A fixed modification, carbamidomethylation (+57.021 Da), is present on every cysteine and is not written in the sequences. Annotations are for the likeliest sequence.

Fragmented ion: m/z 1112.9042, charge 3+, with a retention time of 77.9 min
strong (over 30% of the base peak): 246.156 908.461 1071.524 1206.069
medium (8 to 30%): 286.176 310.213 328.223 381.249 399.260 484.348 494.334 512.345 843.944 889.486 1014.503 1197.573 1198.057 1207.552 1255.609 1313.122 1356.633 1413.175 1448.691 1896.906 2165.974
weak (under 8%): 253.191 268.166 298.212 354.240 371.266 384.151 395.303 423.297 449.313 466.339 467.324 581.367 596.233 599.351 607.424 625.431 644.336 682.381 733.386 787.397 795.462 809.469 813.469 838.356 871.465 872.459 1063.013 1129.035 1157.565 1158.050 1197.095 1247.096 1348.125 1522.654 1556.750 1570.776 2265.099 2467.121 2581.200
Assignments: 246.156 = y2, 1206.069 = y24++, 1071.524 = y21++, 908.461 = y18++, 1356.633 = y27++, 310.213 = b3-H2O, 1255.609 = y25++, 399.260 = LTLA internal, 512.345 = b5, 494.334 = b5-H2O, 328.223 = b3, 889.486 = y8, 286.176 = TLA internal, 1413.175 = y28++, 1014.503 = y20++, 1197.573 = y24-NH3++, 1448.691 = y29++, 843.944 = y17++, 1313.122 = y26++, 484.348 = a5, 423.297 = b4-H2O, 1063.013 = y21-NH3++, 1556.750 = y16-NH3, 607.424 = b6-H2O, 733.386 = y7, 298.212 = LAI internal, 268.166 = TLA-H2O internal, 625.431 = b6, 596.233 = PGDNPD internal, 1157.565 = y23++, 787.397 = y16++, 872.459 = y8-NH3, 384.151 = PGDN internal, 871.465 = y8-H2O, 1129.035 = y22++, 1247.096 = y25-NH3++, 1348.125 = y27-NH3++, 809.469 = b8-H2O
Peptide call: LLTLAISDVPGDNPDEIGSGPTVADRSTLADAR (prob. 0.99)
Mods: none; Share of listed intensity explained: 79%; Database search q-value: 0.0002; Observed mass: 3335.691 Da

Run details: Source species: Hyphomicrobium sp. MC8b. Cell pellets lysed in LDS buffer with bead beating; short SDS-PAGE, single gel band in-gel trypsin digestion; nanoLC C18 90-min gradient on Q Exactive HF, Top20 data-dependent HCD, label-free quantification. Digestion: trypsin. Measured on Q Exactive HF.